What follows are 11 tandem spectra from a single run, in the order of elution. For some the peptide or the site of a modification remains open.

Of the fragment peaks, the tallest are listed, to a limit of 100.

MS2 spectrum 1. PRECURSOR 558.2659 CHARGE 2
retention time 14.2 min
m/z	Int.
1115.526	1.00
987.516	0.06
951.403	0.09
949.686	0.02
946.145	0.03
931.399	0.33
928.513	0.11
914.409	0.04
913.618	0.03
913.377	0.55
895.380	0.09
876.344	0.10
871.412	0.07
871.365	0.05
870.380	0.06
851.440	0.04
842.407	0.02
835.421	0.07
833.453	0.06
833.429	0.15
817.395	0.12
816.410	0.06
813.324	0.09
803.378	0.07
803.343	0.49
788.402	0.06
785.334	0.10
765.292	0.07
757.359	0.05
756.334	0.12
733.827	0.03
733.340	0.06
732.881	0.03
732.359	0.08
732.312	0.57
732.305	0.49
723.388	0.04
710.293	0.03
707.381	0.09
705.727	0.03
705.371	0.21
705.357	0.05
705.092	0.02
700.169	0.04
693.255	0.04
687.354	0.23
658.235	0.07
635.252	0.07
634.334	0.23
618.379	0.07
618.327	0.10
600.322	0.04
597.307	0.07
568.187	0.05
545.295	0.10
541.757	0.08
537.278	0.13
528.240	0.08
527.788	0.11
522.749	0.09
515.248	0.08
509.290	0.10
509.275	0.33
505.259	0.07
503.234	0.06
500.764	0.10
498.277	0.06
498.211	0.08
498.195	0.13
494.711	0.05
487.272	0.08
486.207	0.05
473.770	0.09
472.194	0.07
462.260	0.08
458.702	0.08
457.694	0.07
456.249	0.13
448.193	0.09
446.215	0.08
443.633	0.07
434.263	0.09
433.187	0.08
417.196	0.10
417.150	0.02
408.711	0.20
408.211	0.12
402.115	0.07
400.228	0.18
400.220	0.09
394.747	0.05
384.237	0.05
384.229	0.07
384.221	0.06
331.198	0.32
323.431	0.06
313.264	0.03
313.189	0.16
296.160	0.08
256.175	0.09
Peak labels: y3 +PSK 331.198; y4 +S[+79.9663] 498.195; y5 +H 635.252; y6 +P 732.305; y7 +A 803.343; y8 +Q 931.399; y9^2 +L 522.749; b3 +ALQ 313.189; b4 +A 384.221; b6 +PH 618.327; b7 +S[+79.9663] 785.334; y4-H3PO4 400.220; y5-H3PO4 537.278; y6-H3PO4 634.334; y7-H3PO4 705.371; y8-H3PO4 833.429; y8-H2O 913.377; y8-NH3^2 457.694; b3-NH3 296.160; b6-H2O 600.322; b7-H3PO4 687.354; b8-NH3^2 433.187; b9-H2O 951.403; prec-H3PO4^2 509.275; prec 1115.526; internal PHS[+79.9663] 402.115
Assignment: ALQAPHS[+79.9663]PSK
Estimated confidence: confident, 98%
Could also be: none found
Theoretical neutral mass: 1114.5172 Da | Matched intensity: 50%

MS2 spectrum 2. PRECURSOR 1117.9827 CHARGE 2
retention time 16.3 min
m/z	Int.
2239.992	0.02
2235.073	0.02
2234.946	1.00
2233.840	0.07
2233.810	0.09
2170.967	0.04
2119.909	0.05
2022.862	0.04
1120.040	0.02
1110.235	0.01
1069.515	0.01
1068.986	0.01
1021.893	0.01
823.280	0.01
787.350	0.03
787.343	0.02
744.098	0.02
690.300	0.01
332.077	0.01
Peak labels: y19 2022.862; y20 +P 2119.909; b7 823.280; prec-H3PO4^2 1068.986; prec 2234.946
Assignment: DPAQPM[+15.9949]S[+79.9663]PGEATQSGARPADR
Estimated confidence: tentative, 50%
Could also be: DPAQPM[+15.9949]SPGEATQS[+79.9663]GARPADR - doubtful, 5%
These differ only in where the modification sits.

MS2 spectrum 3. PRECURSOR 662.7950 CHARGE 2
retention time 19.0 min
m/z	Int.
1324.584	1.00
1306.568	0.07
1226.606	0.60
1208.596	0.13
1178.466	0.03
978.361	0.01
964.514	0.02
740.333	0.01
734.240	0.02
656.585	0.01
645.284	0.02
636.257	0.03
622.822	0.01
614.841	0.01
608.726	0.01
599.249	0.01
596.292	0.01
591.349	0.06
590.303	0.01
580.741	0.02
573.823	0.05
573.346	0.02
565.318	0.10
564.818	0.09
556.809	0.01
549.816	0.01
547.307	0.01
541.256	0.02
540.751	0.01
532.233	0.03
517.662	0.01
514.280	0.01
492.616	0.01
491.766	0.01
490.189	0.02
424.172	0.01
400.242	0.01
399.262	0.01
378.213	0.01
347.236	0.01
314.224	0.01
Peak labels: y3 +LSK 347.236; y5 +PF 591.349; b3 +RRS 400.242; b5 +S[+79.9663]S[+79.9663] 734.240; b7 +PF 978.361; b9 +LS 1178.466; y5-H2O 573.346; y6-H2O 740.333; b5-H3PO4 636.257; b9-H3PO4^2 540.751; b9-H2O^2 580.741; prec 1324.584
Assignment: RRSS[+79.9663]S[+79.9663]PFLSK
Estimated confidence: leaning, 80%
Could also be: RRS[+79.9663]SS[+79.9663]PFLSK - doubtful, 5%
These differ only in where the modification sits.

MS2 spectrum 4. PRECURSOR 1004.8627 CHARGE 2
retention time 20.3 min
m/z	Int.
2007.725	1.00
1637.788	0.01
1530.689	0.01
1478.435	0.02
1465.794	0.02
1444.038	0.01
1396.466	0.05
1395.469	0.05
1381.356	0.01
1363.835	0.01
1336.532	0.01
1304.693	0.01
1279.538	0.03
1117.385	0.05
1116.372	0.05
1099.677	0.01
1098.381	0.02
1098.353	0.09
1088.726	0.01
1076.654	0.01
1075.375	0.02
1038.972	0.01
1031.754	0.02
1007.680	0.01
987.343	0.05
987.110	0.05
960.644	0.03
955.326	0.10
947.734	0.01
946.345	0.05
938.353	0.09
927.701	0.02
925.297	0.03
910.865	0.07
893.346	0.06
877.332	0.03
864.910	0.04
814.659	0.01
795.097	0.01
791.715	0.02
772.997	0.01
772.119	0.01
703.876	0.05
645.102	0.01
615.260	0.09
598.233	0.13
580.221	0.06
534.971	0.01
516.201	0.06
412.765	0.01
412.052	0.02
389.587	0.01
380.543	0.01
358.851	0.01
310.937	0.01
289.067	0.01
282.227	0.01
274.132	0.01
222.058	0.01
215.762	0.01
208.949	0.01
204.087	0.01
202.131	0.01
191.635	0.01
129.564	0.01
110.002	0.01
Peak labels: y7 987.343; y8 +E 1116.372; b4 516.201; b5 +V 615.260; b7 +DY 893.346; y8-H2O 1098.353; b5-NH3 598.233; y8 iso1 1117.385
Assignment: QEEEVDYES[+79.9663]EEEEER
Estimated confidence: fairly confident, 90%
Could also be: none found
Theoretical neutral mass: 2007.7106 Da | Matched intensity: 20%

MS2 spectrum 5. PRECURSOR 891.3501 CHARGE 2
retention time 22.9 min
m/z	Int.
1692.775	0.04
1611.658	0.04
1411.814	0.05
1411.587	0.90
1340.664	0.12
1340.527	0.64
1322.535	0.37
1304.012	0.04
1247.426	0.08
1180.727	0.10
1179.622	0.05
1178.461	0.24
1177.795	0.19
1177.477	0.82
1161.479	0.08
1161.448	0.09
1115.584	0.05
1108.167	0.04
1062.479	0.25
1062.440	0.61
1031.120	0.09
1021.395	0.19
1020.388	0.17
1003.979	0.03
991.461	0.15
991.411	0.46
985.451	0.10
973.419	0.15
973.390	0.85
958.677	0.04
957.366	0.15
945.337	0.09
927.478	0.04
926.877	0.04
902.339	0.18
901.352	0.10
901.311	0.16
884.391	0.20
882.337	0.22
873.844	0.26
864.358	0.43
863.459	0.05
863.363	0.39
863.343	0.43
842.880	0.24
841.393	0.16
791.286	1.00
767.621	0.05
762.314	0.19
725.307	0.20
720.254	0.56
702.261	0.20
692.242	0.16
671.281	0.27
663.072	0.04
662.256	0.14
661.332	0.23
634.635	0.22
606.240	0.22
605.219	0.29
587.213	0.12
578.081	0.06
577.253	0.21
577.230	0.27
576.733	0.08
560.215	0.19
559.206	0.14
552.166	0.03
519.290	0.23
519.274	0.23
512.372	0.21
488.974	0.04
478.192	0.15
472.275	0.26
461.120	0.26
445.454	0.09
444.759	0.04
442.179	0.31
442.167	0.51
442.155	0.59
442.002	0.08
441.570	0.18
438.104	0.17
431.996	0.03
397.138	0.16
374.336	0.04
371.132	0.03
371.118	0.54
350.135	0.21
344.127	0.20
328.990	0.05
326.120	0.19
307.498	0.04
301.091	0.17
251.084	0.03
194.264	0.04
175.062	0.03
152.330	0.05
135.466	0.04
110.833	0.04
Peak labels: y5 519.274; y6 +Y[+79.9663] 762.314; y7 +T 863.363; y8 +Q 991.411; y9 +A 1062.440; y10 +D 1177.477; y11 +Y 1340.527; y12 +A 1411.587; b4 371.118; b5 +A 442.155; b6 +Y 605.219; b7 +D 720.254; b8 +A 791.286; b10 +QT 1020.388; y8-H2O 973.390; y11-H2O 1322.535; y11-NH3^2 662.256; b6-H2O 587.213; prec-H2O^2 882.337; internal DAY 350.135; internal YDAQ 478.192; b10 iso1 1021.395
Assignment: [-17.0265]-QGSDAYDAQTY[+79.9663]DVASK
Estimated confidence: confident, 99%
Could also be: none found
Theoretical neutral mass: 1780.6829 Da | Matched intensity: 48%

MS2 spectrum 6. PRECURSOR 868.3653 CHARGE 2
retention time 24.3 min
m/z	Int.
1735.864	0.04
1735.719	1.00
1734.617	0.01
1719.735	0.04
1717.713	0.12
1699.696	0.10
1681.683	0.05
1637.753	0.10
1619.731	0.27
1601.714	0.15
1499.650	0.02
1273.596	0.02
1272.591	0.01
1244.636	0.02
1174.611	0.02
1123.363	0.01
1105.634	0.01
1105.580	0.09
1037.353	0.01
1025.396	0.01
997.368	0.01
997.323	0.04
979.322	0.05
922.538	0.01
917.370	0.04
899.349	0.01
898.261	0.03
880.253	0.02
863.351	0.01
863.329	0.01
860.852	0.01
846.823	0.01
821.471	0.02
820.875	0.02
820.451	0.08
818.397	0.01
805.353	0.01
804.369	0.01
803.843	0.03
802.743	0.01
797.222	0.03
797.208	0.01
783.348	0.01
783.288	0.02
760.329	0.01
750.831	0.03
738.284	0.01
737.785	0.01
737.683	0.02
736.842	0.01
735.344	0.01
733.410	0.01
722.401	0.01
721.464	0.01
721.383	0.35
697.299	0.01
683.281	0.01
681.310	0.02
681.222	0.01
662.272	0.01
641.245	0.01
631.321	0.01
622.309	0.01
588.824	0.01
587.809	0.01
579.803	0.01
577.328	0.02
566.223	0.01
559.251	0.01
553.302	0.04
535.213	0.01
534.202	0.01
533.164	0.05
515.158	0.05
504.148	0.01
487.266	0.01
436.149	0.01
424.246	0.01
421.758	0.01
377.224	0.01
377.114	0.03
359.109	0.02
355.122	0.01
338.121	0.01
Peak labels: y5 577.328; y7 +GS 721.383; y8 +V 820.451; y11 +PST 1105.580; y11^2 553.302; y12 +S[+79.9663] 1272.591; y14^2 +C[+57.0215]S 760.329; y15^2 +S 803.843; b3 +ESC[+57.0215] 377.114; y12-H3PO4 1174.611; y12-H3PO4^2 587.809; y13-H3PO4^2 631.321; b3-H2O 359.109; b5-H3PO4 533.164; b7-H2O 797.222; b8-H2O 898.261; b9-H3PO4 917.370; b9-H2O 997.323; prec 1735.719; y12 iso1 1273.596
Assignment: ESC[+57.0215]SS[+79.9663]PSTVGSSLTTR
Estimated confidence: confident, 98%
Could also be: none found
Theoretical neutral mass: 1734.7132 Da | Matched intensity: 53%

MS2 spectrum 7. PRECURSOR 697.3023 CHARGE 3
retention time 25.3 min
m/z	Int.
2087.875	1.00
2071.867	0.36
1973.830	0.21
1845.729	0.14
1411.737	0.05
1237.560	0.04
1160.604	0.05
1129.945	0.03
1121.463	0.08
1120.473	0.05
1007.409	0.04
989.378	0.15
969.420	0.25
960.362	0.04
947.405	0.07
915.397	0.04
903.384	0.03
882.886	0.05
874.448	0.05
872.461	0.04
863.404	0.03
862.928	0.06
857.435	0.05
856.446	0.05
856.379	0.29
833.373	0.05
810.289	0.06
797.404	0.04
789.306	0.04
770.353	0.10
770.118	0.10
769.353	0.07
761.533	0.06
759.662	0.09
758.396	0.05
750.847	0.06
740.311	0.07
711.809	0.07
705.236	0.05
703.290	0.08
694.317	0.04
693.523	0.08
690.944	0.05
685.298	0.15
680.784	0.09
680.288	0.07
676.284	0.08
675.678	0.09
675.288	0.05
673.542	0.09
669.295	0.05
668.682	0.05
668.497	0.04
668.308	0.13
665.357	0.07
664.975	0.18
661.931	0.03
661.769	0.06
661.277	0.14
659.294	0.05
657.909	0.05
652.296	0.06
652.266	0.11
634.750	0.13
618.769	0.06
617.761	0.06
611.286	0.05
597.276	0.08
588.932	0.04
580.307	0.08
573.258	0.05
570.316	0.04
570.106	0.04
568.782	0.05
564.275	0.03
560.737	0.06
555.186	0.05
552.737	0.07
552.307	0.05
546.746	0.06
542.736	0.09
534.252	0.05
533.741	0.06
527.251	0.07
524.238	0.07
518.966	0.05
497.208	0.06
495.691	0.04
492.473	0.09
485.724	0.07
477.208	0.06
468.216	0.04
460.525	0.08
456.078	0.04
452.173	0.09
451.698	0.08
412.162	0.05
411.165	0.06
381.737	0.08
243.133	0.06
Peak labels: y3 +S[+79.9663]PK 411.165; y4 +L 524.238; y5 +S 611.286; y6 +G 668.308; y7 +T 769.353; y8 +S 856.379; y9^2 +N 485.724; b11 1120.473; b11^2 560.737; b12^2 +N 617.761; b13^2 +S 661.277; b14^2 +T 711.809; b15^2 +G 740.311; y6-H3PO4 570.316; y8-H3PO4 758.396; y9-H3PO4 872.461; y9-NH3^2 477.208; y10-NH3^2 533.741; y12-H3PO4^2 580.307; b10-H2O 989.378; b13-H2O^2 652.266; b14-NH3^2 703.290
Assignment: STPSHGS[+79.9663]VSSLNSTGSLS[+79.9663]PK
Estimated confidence: doubtful, 25%
Could also be: S[+79.9663]TPSHGSVSSLNSTGSLS[+79.9663]PK - doubtful, 25%; ST[+79.9663]PSHGSVSSLNSTGSLS[+79.9663]PK - doubtful, 20%; STPS[+79.9663]HGSVSSLNSTGSLS[+79.9663]PK - doubtful, 10%
These differ only in where the modification sits.

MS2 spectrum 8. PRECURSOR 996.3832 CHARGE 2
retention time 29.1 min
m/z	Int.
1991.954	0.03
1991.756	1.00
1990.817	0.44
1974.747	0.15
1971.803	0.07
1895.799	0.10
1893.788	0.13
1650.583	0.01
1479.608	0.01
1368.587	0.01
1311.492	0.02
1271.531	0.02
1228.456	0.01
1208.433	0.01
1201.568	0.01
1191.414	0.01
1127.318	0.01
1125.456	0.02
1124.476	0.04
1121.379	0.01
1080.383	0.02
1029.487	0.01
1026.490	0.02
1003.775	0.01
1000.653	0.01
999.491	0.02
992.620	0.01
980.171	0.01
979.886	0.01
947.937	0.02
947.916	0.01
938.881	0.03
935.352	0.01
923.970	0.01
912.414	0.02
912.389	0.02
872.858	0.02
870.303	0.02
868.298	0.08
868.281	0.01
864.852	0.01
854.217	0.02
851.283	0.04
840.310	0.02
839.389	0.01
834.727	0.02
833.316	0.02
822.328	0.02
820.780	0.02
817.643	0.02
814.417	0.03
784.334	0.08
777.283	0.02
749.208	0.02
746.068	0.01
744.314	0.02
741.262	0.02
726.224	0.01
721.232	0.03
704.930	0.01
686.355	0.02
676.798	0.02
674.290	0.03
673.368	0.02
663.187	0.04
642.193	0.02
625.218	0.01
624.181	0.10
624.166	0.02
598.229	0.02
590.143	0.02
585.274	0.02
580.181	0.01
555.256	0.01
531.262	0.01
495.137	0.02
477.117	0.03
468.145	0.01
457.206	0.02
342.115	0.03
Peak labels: y2 +S[+79.9663]R 342.115; y6 784.334; y8 +GA 912.389; y10 +PD 1124.476; y11 +F 1271.531; y12 +P 1368.587; y15^2 +SC[+57.0215]E 872.858; b4 495.137; b5 +E 624.181; b6 +P 721.232; b7 +F 868.298; b9 +PD 1080.383; b11 +GA 1208.433; y6-H3PO4 686.355; y8-H3PO4 814.417; y10-H3PO4 1026.490; y13-H2O 1479.608; b4-H2O 477.117; prec 1991.756
Assignment: C[+57.0215]SSC[+57.0215]EPFPDGATNNLS[+79.9663]R
Estimated confidence: fairly confident, 90%
Could also be: C[+57.0215]SSC[+57.0215]EPFPDGAT[+79.9663]NNLSR - doubtful, 10%
These differ only in where the modification sits.
Theoretical neutral mass: 1990.7550 Da | Matched intensity: 46%

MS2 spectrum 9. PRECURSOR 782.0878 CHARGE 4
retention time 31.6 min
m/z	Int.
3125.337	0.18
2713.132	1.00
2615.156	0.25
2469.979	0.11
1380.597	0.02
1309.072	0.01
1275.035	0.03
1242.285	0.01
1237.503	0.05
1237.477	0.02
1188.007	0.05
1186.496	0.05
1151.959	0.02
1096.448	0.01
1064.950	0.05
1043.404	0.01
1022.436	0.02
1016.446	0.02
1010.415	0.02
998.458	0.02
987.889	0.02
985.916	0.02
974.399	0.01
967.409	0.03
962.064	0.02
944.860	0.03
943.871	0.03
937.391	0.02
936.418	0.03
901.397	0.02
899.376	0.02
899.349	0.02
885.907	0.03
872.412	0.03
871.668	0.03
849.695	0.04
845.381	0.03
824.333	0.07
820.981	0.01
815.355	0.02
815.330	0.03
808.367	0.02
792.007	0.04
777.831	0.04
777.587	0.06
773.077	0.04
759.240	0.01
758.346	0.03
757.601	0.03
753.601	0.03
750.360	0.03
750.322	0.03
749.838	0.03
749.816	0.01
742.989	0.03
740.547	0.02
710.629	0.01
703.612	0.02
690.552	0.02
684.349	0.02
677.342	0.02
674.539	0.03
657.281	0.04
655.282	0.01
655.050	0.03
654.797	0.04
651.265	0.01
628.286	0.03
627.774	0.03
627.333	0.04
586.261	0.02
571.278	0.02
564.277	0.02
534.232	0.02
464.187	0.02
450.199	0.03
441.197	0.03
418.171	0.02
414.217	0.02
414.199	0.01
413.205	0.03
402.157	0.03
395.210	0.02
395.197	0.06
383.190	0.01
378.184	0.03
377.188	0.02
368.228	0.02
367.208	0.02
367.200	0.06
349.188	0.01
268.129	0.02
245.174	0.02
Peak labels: y5 571.278; y6 +L 684.349; y16^3 657.281; y19^3 +VSA 742.989; y24 2713.132; b4 413.205; b9 899.376; b10 +V 998.458; y15-H3PO4^2 885.907; y24-H3PO4 2615.156; b4-H2O 395.197; b18-H3PO4^2 936.418; prec-H3PO4^4 757.601; prec-H2O^4 777.587; prec-NH3^4 777.831; prec 3125.337; internal LPDD 441.197; internal PASC[+57.0215]AV 586.261
Assignment: EPSVPASC[+57.0215]AVSATYERS[+79.9663]PS[+79.9663]PAHLPDDPK
Estimated confidence: tentative, 50%
Could also be: EPSVPASC[+57.0215]AVSATY[+79.9663]ERSPS[+79.9663]PAHLPDDPK - doubtful, 15%; EPSVPASC[+57.0215]AVSATY[+79.9663]ERS[+79.9663]PSPAHLPDDPK - doubtful, 15%
These differ only in where the modification sits.

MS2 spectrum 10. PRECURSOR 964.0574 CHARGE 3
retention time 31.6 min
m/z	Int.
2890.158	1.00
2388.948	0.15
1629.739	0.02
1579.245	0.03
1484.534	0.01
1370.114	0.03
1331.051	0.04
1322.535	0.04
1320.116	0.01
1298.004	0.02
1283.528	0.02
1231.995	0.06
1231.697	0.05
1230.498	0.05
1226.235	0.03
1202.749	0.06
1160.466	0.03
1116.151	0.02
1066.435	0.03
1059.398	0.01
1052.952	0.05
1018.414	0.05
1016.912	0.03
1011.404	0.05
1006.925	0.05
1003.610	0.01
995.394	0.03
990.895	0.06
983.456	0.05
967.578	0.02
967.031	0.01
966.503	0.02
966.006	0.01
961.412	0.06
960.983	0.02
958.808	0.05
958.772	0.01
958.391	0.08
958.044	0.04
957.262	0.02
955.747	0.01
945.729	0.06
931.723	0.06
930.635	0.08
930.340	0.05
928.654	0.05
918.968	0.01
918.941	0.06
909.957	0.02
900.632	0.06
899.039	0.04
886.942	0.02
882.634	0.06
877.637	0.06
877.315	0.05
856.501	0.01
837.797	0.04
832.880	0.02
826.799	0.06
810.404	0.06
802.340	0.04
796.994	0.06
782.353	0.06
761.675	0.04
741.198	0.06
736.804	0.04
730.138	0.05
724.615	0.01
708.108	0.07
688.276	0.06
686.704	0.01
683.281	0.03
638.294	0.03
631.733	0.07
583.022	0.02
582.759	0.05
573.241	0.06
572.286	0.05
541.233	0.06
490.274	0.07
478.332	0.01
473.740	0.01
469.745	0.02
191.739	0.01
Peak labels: y4 490.274; y9^2 541.233; y10^2 +T[+79.9663] 631.733; y12^2 +PL 736.804; y22 2388.948; y23^2 +A 1230.498; b6 573.241; b7 +D 688.276; y10-H3PO4^2 582.759; y20-H3PO4^2 1052.952; prec-H2O^3 958.044; prec-NH3^3 958.391
Assignment: TEEAAADGGGGMQNEPLT[+79.9663]PGY[+79.9663]HGFPAR
Estimated confidence: fairly confident, 90%
Could also be: none found
Theoretical neutral mass: 2889.1467 Da | Matched intensity: 18%

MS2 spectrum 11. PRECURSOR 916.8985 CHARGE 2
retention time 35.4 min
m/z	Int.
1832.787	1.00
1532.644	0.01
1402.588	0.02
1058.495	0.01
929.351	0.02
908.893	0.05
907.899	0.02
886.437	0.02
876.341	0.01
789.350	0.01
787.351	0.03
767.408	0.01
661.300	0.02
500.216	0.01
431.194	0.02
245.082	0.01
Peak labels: y6 787.351; y9 +TAV 1058.495; y12 +NDD 1402.588; b4 431.194; b8 876.341; b9-H2O 929.351; prec-H2O^2 907.899; prec 1832.787
Assignment: LGMENDDTAVQY[+79.9663]AIGR
Estimated confidence: fairly confident, 90%
Could also be: none found
Theoretical neutral mass: 1831.7812 Da | Matched intensity: 89%

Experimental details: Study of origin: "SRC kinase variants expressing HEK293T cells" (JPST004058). Sample species: Homo sapiens. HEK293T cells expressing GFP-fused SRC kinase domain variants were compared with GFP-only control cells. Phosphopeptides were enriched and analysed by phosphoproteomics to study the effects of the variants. Recorded for this sample: strain: HEK293T; material: cell lysate; extract: TiO2 phosphopeptide enrichment. Cleavage enzyme: trypsin.